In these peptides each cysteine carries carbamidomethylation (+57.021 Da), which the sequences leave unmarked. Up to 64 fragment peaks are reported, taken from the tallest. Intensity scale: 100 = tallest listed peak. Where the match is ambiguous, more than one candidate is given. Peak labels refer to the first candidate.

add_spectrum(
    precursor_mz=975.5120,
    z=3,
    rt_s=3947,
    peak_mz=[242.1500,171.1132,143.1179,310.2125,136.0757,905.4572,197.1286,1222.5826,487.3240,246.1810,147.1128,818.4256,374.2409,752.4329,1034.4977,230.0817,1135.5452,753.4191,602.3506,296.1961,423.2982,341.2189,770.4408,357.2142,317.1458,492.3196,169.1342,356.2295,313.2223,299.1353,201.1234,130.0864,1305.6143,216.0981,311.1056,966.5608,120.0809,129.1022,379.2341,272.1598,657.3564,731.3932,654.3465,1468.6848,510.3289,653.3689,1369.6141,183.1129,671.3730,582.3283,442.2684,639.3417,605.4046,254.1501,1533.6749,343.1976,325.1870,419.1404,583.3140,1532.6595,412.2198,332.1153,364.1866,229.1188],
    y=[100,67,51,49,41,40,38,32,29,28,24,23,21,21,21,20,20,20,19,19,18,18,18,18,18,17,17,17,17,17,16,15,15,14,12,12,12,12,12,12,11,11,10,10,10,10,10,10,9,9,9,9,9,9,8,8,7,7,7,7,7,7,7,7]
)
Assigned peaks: 129.10 -> y1-H2O, 130.09 -> y1-NH3, 136.08 -> Y immonium, 143.12 -> a2, 147.11 -> y1, 169.13 -> int. PV-CO, 171.11 -> b2, 183.11 -> int. VT-H2O, 197.13 -> int. PV, 201.12 -> int. VT, 216.10 -> int. TN, 229.12 -> int. DL, 242.15 -> b3, 246.18 -> y2, 254.15 -> int. AVT-H2O, 272.16 -> int. AVT, 299.14 -> int. TNT-H2O, 310.21 -> int. LPV, 311.11 -> int. YM[+15.9949], 313.22 -> a4, 317.15 -> int. TNT, 341.22 -> b4, 356.23 -> y3-H2O, 357.21 -> y3-NH3, 364.19 -> int. SLY, 374.24 -> y3, 419.14 -> int. SSED, 423.30 -> int. LPVL, 442.27 -> b5, 487.32 -> y4, 510.33 -> int. PVLLS, 602.35 -> y5, 639.34 -> b7-H2O, 657.36 -> b7, 731.39 -> y6, 752.43 -> b8-H2O, 753.42 -> b8-NH3, 770.44 -> b8, 818.43 -> y7, 905.46 -> y8, 966.56 -> b10, 1034.50 -> y9, 1135.55 -> y10, 1222.58 -> y11, 1305.61 -> y12-CH4SO, 1369.61 -> y12, 1468.68 -> y13-CH4SO
Suggested sequence: AVAVTNTLPVLLSLYM[+15.9949]STESSEDLQVK - 99%
Monoisotopic mass: 2923.5100 Da
Precursor error: +1.4 ppm
Backbone bonds with an ion: 19 of 26
From protein: Sperm-associated antigen 6 (SPAG6, O75602)
Location: 373-399
Taxon: Homo sapiens
Measured neutral mass: 2923.514 Da

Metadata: The sample was prepared from Homo sapiens. Recorded for this sample: material: ejaculated spermatozoa. Proteins were cut into peptides with trypsin. The fragmentation method was HCD.